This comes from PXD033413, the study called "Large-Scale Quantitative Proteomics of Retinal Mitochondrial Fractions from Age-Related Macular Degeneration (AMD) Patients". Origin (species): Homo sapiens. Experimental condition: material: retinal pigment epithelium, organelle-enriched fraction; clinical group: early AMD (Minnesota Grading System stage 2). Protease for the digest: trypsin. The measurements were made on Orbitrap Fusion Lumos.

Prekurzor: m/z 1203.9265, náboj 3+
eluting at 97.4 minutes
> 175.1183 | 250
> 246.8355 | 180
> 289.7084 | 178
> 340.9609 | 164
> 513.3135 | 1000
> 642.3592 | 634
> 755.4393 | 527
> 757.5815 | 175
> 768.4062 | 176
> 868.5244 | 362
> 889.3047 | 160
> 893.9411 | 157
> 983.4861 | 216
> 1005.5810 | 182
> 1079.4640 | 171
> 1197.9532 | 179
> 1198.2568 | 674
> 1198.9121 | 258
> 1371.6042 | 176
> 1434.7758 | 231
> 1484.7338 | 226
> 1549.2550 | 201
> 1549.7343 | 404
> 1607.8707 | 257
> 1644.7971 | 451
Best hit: TTTWTRPIMQLAEDGASGSATNSNNHLIEPQIR
ID confidence: 0.90
Lower-ranked matches: none close
Calculated mass: 3608.7642 Da | Intensity explained: 65% | Backbone bonds with an ion: 8 of 32 | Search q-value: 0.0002 | From protein: E3 ubiquitin-protein ligase NEDD4-like (NEDD4L, Q96PU5) | Location: 410-442 | Order taken from the database: T1-D14, G15-A20, T21-N25, P30-I32
Peak annotations: y(1) = 175.1183 | y(4) = 513.3135 | y(5) = 642.3592 | y(6) = 755.4393 | y(13)++ = 768.4062 | y(7) = 868.5244 | y(19)++ = 983.4861 | y(8) = 1005.5810 | p-NH3+++ = 1198.2568 | b(28)++ = 1484.7338 | b(29)++ = 1549.2550 | b(14) = 1644.7971